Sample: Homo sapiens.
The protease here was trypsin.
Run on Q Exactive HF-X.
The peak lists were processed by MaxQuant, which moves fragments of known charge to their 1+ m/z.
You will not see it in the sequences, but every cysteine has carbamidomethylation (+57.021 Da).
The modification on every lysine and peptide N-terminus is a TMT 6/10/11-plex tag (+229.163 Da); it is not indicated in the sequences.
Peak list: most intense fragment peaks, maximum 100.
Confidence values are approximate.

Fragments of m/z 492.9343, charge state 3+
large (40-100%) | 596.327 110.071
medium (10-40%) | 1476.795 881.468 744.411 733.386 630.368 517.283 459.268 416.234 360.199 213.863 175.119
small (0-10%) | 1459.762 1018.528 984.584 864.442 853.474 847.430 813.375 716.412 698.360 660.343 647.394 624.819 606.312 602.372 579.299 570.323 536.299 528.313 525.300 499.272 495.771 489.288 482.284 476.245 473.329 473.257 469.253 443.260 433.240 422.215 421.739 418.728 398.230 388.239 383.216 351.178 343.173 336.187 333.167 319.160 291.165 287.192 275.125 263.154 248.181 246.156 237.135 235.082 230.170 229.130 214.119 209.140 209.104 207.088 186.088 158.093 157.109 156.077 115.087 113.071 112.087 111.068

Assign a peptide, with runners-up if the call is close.
GETLNHHVNAR - 0.99

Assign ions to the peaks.
175.12 (y1) | 246.16 (y2) | 360.20 (y3) | 459.27 (y4) | 596.33 (y5) | 733.39 (y6) | 847.43 (y7) | 287.19 (b1) | 416.23 (b2) | 517.28 (b3) | 630.37 (b4) | 744.41 (b5) | 881.47 (b6) | 1018.53 (b7) | 157.11 (y1-H2O) | 158.09 (y1-NH3) | 229.13 (y2-NH3) | 343.17 (y3-NH3) | 579.30 (y5-NH3) | 499.27 (b3-H2O) | 864.44 (b6-NH3) | 388.24 (a2) | 489.29 (a3) | 602.37 (a4) | 716.41 (a5) | 853.47 (a6) | 1476.80 (prec) | 186.09 (internal-NA) | 209.14 (internal-HV-CO) | 214.12 (internal-VN) | 237.14 (internal-HV) | 275.13 (internal-HH) | 351.18 (internal-HVN) | 422.22 (internal-HVNA) | 110.07 (Imm-H) | 112.09 (Imm-R-NH3) | 230.17 (intact tag)

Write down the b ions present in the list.
b1, b2, b3, b4, b5, b6 and b7.

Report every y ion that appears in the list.
y1, y2, y3, y4, y5, y6 and y7.